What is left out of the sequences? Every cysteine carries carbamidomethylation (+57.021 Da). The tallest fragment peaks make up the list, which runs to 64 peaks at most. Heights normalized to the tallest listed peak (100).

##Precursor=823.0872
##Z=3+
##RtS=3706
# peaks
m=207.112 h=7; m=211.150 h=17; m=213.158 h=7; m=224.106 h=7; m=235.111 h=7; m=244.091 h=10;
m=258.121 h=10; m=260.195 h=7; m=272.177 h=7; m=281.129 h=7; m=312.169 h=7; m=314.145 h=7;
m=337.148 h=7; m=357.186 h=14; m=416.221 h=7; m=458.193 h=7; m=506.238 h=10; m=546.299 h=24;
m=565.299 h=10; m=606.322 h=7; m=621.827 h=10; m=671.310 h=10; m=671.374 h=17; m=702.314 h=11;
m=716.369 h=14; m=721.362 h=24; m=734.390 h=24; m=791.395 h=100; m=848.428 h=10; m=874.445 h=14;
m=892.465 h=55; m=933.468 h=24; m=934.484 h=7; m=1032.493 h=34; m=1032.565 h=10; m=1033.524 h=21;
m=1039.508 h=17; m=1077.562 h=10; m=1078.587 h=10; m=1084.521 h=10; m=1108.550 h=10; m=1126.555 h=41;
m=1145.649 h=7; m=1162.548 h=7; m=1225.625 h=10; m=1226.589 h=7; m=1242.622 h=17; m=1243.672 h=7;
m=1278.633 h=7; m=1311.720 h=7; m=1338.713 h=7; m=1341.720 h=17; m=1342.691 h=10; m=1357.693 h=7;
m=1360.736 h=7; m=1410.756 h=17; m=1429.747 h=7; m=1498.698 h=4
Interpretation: AGDALVGHPDVPLVSFTGSTATAQR, probable
Elemental formula: C107H171N31O36 | Mass error: -4.3 ppm | Cleavages seen: 11 of 24 | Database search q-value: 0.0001 | Precursor neutral mass: 2466.240 Da | Order not fixed by the main ion series: A1-D3, A4-H8, P9-V11, S19-T20, A21-R25
Peak annotations:
mz,ion
213.158,internal-LV
244.091,b3
357.186,y3-NH3
546.299,y5
621.827,b13++
671.374,b14++
716.369,y7-H2O
721.362,b8
734.390,y7
791.395,y8
874.445,y9-H2O
892.465,y9
933.468,y18-H2O++
1032.493,b11
1039.508,y10
1108.550,y11-H2O
1126.555,y11
1225.625,y12
1338.713,y13
1341.720,b14
1410.756,b15-H2O

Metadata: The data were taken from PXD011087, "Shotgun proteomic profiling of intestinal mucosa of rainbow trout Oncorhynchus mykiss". The biological source of the sample is Oncorhynchus mykiss. Conditions of this sample: material: posterior intestinal mucosa; treatment: Yersinia ruckeri biotype 1 (CSF007-82) bath exposure; time: 3 days post exposure; extract: FASP tryptic digest. The peptides result from digestion with trypsin. Source instrument: TripleTOF 5600.